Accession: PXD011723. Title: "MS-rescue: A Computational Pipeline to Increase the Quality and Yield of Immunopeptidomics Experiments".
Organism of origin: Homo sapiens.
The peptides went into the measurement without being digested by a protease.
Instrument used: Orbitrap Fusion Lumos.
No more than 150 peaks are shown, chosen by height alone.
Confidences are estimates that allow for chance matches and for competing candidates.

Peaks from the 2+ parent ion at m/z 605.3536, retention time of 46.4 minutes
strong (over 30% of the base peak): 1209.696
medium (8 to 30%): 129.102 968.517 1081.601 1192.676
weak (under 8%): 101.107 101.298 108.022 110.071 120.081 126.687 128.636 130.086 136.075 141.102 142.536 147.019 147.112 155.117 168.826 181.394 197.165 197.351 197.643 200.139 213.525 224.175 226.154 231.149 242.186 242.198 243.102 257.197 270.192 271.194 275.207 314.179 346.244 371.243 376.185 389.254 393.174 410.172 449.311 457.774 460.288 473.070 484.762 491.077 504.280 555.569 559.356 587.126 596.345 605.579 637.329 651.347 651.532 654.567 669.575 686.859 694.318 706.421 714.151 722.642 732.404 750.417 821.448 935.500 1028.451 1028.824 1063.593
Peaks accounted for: 147.112 = y1 +K | 275.207 = y2 +K | 346.244 = y3 +A | 460.288 = y4 +N | 559.356 = y5 +V | 706.421 = y6 +F | 821.448 = y7 +D | 968.517 = y8 +F | 484.762 = y8(2+) | 1081.601 = y9 +L | 242.186 = b2 +KL | 389.254 = b3 +F | 504.280 = b4 +D | 651.347 = b5 +F | 750.417 = b6 +V | 935.500 = b8 +NA | 1063.593 = b9 +K | 129.102 = y1-H2O | 130.086 = y1-NH3 | 257.197 = y2-H2O | 224.175 = b2-H2O | 371.243 = b3-H2O | 732.404 = b6-H2O | 101.107 = a1 | 596.345 = prec-H2O(2+) | 1209.696 = prec | 314.179 = internal NAK | 376.185 = internal LFD | 410.172 = internal FDF | 120.081 = imm(F)
Best hit: KLFDFVNAKK (confident, 99%)
PTMs: none
Molecular formula: C58H92N14O14
Calculated mass: 1208.6917 Da
Organism: Homo sapiens
Order not fixed by the main ion series: none